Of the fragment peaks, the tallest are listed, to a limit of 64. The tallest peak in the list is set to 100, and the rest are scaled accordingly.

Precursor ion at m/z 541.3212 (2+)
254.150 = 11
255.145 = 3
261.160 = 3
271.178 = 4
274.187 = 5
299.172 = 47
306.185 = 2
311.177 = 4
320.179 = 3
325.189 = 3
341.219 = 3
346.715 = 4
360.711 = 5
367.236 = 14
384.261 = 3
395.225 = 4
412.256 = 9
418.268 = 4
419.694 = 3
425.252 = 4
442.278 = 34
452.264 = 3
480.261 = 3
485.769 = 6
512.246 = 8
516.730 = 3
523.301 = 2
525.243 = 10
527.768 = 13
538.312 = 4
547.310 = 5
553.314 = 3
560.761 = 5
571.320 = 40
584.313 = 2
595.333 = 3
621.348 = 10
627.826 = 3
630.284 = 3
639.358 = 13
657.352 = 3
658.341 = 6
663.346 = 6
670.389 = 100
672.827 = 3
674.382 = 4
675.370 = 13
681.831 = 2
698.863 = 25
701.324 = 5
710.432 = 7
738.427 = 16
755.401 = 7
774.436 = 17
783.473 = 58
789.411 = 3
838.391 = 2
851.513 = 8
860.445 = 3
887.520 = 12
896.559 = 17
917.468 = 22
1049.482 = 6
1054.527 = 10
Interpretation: ANLLVEPVAR, 0.99
Modifications: none
Chemical formula: C48H84N14O14
Monoisotopic mass: 1080.6291 Da
Error: -1.2 ppm
Share of listed intensity explained: 49%
Protein's organism: Myxococcus xanthus
Precursor neutral mass: 1080.628 Da
Order not shown by the fragments: A1-N2, P7-R10
Interpreted peaks: 271.18 a3+, 299.17 b3+, 341.22 internal-NLL, 384.26 a4+, 395.23 b4-NH3+, 412.26 b4+, 425.25 y4-NH3+, 442.28 y4+, 553.31 y5-H2O+, 571.32 y5+, 670.39 y6+, 783.47 y7+, 896.56 y8+
Looks chimeric with: GRGPVATVLVQEGTLK [z=3] - 418.27 y4+, 538.31 b6+, 547.31 y5+, 639.36 b7+, 675.37 y6+, 738.43 b8+, 774.44 y7+, 851.51 b9+, 887.52 y8+

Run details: Sampled organism(s): Myxococcus xanthus DK 1622. Experimental condition: strain: DK1622 background; material: cells. The sample was digested using trypsin. Recorded with HCD fragmentation (instrument: Orbitrap Exploris 480).